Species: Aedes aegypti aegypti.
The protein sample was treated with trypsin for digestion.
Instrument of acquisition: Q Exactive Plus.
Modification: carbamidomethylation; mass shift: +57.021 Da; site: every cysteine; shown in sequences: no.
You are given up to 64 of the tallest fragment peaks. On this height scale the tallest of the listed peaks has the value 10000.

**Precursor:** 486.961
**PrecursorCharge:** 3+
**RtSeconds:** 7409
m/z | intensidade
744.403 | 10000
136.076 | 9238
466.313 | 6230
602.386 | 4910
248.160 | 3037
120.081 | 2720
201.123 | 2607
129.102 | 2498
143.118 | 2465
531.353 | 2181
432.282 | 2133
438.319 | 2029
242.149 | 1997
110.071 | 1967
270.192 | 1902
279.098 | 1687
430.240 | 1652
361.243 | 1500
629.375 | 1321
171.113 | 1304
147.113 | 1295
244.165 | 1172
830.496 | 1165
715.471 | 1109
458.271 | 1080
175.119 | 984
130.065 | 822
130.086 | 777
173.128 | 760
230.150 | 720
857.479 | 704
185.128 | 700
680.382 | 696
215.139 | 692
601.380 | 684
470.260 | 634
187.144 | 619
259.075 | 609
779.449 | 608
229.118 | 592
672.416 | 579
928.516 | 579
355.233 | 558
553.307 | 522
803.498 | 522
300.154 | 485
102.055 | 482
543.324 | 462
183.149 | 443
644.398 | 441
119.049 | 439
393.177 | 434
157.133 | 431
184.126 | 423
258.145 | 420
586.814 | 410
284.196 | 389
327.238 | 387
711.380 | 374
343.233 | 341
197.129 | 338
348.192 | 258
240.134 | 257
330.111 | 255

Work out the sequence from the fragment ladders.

Precursor: m/z 486.961; charge: 3+; neutral mass: 1457.861 Da.

y ladder from the C-terminus, baseline water + proton = 19.018:
y1 147.113: +128.095 = K
y2 248.160: +101.047 = T
y3 361.243: +113.083 = L/I
y4 432.282: +71.039 = A
y5 531.353: +99.071 = V
y6 602.386: +71.033 = A
y7 715.471: +113.085 = L/I
y8 830.496: +115.025 = D
Interval from the last y ion to the full peptide (MH+): 628.37 = a stretch of undetermined residues

We read the b series from the N-terminus, starting from a proton (1.007):
b2 270.192: +269.185 = a gap that may be L/I + R (this step gives no order)
b4 466.313: +196.121 = a gap that may be P + V (this step gives no order)
b5 629.375: +163.062 = Y
b6 744.403: +115.028 = D
b7 857.479: +113.076 = L/I
b8 928.516: +71.037 = A

From these steps alone: <gap 269.185><gap 196.121>YDLAVALTK. Any L could be I.

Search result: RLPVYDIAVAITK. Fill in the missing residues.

269.185 = RL (calculated 269.185)
196.121 = PV (calculated 196.121)
The peptide's calculated mass is 1457.861 Da.

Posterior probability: 0.99
Identified fragments: [(129.102, "y1-H2O"), (130.086, "y1-NH3"), (136.076, "immonium Y"), (143.118, "int. AV-CO"), (147.113, "y1"), (157.133, "int. IA-CO"), (171.113, "int. AV"), (175.119, "b3-H2O 2+"), (184.126, "b3 2+"), (185.128, "int. IA"), (187.144, "int. IT-CO"), (197.129, "int. PV"), (201.123, "int. DI-CO"), (215.139, "int. IT"), (229.118, "int. DI"), (230.150, "y2-H2O"), (242.149, "int. AVA"), (248.160, "y2"), (270.192, "b2"), (279.098, "int. YD"), (284.196, "int. IAV"), (300.154, "int. DIA"), (343.233, "y3-H2O"), (355.233, "int. IAVA"), (361.243, "y3"), (432.282, "y4"), (438.319, "a4"), (466.313, "b4"), (531.353, "y5"), (601.380, "a5"), (602.386, "y6"), (629.375, "b5"), (715.471, "y7"), (744.403, "b6"), (830.496, "y8"), (857.479, "b7"), (928.516, "b8")]